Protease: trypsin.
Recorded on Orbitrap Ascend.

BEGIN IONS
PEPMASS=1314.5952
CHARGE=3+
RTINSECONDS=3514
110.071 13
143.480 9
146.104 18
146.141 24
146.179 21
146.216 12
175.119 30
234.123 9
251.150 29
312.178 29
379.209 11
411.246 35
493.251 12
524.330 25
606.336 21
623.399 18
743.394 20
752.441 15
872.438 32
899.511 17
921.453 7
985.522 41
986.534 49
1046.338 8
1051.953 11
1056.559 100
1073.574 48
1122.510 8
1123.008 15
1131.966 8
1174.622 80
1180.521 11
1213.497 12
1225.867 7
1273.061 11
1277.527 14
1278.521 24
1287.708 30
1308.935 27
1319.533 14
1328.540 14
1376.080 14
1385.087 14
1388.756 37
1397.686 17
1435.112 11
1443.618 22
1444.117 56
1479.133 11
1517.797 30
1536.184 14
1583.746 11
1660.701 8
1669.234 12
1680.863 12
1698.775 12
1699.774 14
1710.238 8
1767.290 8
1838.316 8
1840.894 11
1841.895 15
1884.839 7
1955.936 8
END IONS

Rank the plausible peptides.
LHQNLHELAPEDADDC[+57.0215]QDC[+57.0215]YETLTSSFEVIVHR
Estimated confidence: high, 99%
Close rivals: none close

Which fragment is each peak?
imm(H) = 110.071, y1 = 175.119, b2 = 251.150, y2 = 312.178, b3 = 379.209, y3 = 411.246, b4 = 493.251, y4 = 524.330, b5 = 606.336, y5 = 623.399, b6 = 743.394, y6 = 752.441, b7 = 872.438, y7 = 899.511, b8 = 985.522, y8 = 986.534, b9 = 1056.559, y9 = 1073.574, y18^2 = 1122.510, y18^2 isotope = 1123.008, y10 = 1174.622, y21^2 = 1273.061, b21^2 = 1277.527, y11 = 1287.708, b22-NH3^2 = 1319.533, b23-NH3^2 = 1376.080, y12 = 1388.756, b12 = 1397.686, b24^2 = 1435.112, y24^2 = 1443.618, y24^2 isotope = 1444.117, y25^2 = 1479.133, y13 = 1517.797, b14 = 1583.746, y14 = 1680.863, b15 = 1698.775, b15 isotope = 1699.774, y15 = 1840.894, y15 isotope = 1841.895